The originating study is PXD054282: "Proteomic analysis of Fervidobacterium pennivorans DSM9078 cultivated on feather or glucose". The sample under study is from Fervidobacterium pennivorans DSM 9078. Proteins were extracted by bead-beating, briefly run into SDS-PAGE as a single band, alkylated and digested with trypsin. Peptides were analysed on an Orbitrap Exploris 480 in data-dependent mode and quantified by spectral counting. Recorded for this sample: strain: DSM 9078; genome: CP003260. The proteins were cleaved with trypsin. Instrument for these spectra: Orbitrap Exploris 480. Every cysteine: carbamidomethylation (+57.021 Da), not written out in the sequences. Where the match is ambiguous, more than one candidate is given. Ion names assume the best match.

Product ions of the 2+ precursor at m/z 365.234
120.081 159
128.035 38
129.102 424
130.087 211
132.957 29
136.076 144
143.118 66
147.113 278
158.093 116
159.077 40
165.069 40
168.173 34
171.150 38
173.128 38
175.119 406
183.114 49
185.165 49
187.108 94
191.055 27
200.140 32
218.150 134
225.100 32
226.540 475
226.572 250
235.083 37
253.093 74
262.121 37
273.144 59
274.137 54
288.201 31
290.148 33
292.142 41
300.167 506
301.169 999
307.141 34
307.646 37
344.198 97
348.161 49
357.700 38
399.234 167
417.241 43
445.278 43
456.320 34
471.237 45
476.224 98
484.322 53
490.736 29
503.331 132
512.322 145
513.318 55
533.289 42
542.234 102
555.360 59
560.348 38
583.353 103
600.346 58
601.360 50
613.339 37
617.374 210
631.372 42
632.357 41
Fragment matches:
ion	m/z
y1 +K	147.11
y2 +A	218.15
y4 +QA	417.24
y6 +IA	601.36
b5	512.32
b6 +A	583.35
y1-H2O	129.10
y1-NH3	130.09
y2-H2O	200.14
y4-H2O	399.23
a5	484.32
a6	555.36
ID: KIAQAAK
Certainty: 30%
Precursor neutral mass: 728.453 Da